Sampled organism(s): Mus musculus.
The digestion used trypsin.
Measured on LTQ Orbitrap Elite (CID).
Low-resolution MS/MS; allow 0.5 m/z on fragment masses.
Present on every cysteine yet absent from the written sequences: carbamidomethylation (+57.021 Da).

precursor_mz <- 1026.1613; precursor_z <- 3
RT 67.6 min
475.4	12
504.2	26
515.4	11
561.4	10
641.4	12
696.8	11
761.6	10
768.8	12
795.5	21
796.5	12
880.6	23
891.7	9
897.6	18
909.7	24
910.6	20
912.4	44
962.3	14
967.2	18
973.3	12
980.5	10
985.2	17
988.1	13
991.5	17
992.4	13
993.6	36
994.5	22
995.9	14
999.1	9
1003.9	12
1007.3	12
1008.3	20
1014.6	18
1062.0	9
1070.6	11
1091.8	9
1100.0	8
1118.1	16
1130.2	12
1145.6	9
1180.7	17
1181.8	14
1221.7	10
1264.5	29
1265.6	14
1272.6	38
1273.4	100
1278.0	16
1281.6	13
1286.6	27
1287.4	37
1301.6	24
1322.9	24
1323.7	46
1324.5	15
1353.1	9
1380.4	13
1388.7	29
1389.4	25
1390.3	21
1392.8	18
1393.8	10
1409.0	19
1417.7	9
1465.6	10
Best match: no peptide assigned
Observed mass: 3075.462 Da